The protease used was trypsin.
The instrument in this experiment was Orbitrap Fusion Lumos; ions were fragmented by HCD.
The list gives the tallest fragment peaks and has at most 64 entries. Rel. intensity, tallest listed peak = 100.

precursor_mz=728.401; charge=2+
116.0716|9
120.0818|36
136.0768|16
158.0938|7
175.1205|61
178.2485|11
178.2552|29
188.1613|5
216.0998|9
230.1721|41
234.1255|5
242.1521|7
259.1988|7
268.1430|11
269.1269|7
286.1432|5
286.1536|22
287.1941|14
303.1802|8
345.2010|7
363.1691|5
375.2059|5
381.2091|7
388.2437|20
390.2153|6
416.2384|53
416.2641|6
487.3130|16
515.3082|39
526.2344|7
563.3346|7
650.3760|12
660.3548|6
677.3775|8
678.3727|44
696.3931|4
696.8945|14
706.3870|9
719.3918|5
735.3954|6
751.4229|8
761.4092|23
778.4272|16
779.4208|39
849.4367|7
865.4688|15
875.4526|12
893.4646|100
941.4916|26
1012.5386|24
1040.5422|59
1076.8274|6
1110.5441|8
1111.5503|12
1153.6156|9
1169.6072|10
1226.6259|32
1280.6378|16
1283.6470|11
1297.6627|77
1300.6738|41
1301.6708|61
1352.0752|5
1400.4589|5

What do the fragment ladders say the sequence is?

A precursor at m/z 728.401 with charge 2+ means a neutral mass of 1454.787 Da.

y fragments, read from the C-terminus, starting with one water and one proton (19.018):
y1 175.1205: +156.1027 = R
y2 303.1802: +128.0597 = Q
y3 416.2641: +113.0839 = L/I
y4 563.3346: +147.0705 = F
y5 677.3775: +114.0429 = N
y6 778.4272: +101.0497 = T
y7 941.4916: +163.0644 = Y
y9 1169.6072: +228.1156 = possibly D + L/I, or E + V (order not shown)
Remaining mass between the last y ion and MH+: 286.19 = G with the terminal +229.16

b ladder, starting at 1.007 for a proton, read from the N-terminus:
b1 287.1941: +286.1868 = G with the terminal +229.16
b2 416.2384: +129.0443 = E
b3 515.3082: +99.0698 = V
b4 678.3727: +163.0645 = Y
b5 779.4208: +101.0481 = T
b6 893.4646: +114.0438 = N
b7 1040.5422: +147.0776 = F
b8 1153.6156: +113.0734 = L/I
The whole peptide (MH+ - H2O) lies 284.17 above the last b ion, matching possibly Q + R (order not shown)

The matching sequence is [TMT6plex]-GEVYTNFIQR, which has a calculated mass of 1454.772 Da. The ladders do not distinguish L from I.

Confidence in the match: very high, 99%
Matched peaks: 120.0818 [imm. F], 136.0768 [imm. Y], 158.0938 [y1-17], 175.1205 [y1], 216.0998 [int(TN)], 230.1721 [intact tag], 242.1521 [int(IQ)], 259.1988 [a1], 286.1536 [y2-17], 287.1941 [b1], 303.1802 [y2], 363.1691 [int(TNF)], 375.2059 [int(NFI)], 388.2437 [a2], 416.2384 [b2], 416.2641 [y3], 487.3130 [a3], 515.3082 [b3], 526.2344 [int(YTNF)], 563.3346 [y4], 650.3760 [a4], 660.3548 [b4-18], 677.3775 [y5], 678.3727 [b4], 719.3918 [prec-18^2+], 751.4229 [a5], 761.4092 [b5-18], 778.4272 [y6], 779.4208 [b5], 865.4688 [a6], 875.4526 [b6-18], 893.4646 [b6], 941.4916 [y7], 1012.5386 [a7], 1040.5422 [b7], 1153.6156 [b8], 1169.6072 [y9]